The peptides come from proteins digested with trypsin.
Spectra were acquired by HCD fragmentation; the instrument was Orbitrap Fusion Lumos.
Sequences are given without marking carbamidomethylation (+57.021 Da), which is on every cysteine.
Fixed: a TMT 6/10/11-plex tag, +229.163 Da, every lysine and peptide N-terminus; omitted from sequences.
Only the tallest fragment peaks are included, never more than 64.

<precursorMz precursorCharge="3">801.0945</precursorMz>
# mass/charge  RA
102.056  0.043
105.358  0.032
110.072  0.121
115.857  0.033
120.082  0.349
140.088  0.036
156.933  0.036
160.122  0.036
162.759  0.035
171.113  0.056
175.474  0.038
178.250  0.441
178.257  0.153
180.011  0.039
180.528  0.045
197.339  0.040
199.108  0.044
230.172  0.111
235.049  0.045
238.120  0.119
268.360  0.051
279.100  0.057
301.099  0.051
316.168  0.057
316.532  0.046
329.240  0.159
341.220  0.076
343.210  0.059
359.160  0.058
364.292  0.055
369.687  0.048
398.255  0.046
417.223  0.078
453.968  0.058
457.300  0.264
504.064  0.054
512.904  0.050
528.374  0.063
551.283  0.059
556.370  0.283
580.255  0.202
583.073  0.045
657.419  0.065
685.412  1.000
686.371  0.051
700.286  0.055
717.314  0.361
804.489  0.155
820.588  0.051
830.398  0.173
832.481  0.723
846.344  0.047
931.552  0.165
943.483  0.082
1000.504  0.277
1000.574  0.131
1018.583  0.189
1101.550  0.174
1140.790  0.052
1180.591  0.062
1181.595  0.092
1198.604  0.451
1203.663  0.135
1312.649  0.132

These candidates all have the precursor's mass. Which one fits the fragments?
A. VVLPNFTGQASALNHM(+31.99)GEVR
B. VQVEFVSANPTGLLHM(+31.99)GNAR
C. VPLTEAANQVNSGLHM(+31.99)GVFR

(B)

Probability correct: 0.90
Marked peaks: 102.056: E immonium | 110.072: H immonium | 120.082: F immonium | 171.113: int. GL | 199.108: int. PT | 230.172: intact tag | 301.099: int. HM(+31.99) | 329.240: b1 | 359.160: y6^2 | 417.223: y4 | 457.300: b2 | 528.374: a3 | 551.283: y10^2 | 556.370: b3 | 580.255: y5 | 657.419: a4 | 685.412: b4 | 700.286: y6-17 | 717.314: y6 | 804.489: a5 | 830.398: y7 | 832.481: b5 | 931.552: b6 | 943.483: y8 | 1000.504: y9 | 1000.574: b7-18 | 1018.583: b7 | 1101.550: y10 | 1180.591: y11-18 | 1198.604: y11 | 1203.663: b9 | 1312.649: y12